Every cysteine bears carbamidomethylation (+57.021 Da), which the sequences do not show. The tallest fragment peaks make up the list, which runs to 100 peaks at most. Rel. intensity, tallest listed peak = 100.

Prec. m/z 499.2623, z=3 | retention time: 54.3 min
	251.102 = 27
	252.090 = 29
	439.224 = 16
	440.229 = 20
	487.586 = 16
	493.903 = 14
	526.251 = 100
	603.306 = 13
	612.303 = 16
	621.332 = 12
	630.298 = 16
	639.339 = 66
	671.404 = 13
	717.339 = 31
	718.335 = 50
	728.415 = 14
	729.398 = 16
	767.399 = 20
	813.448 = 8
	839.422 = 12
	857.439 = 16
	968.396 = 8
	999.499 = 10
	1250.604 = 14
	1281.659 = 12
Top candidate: VKLDDGTQISYEK, probable, 90%
Modified residues: none; Molecular formula: C65H106N16O24; Matched intensity: 45%; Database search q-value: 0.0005; From protein: Apoptosis-inducing factor 1, mitochondrial (aifm1.L, A0A1L8F6P6); Position in protein: 266-278; Taxon: Xenopus laevis
Matched peaks: 439.224 = y3 | 526.251 = y4 | 621.332 = y5-18 | 639.339 = y5 | 767.399 = y6 | 839.422 = b8-18 | 857.439 = b8 | 1250.604 = y11-18

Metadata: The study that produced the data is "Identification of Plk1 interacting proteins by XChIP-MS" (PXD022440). Species of origin: Xenopus laevis. Recorded for this sample: material: chromatin immunoprecipitate from sperm nuclei replicated in egg extract; extract: formaldehyde cross-linked chromatin immunoprecipitation, in-gel tryptic digest. Enzymatic digestion was performed using trypsin. Run on TripleTOF 4600.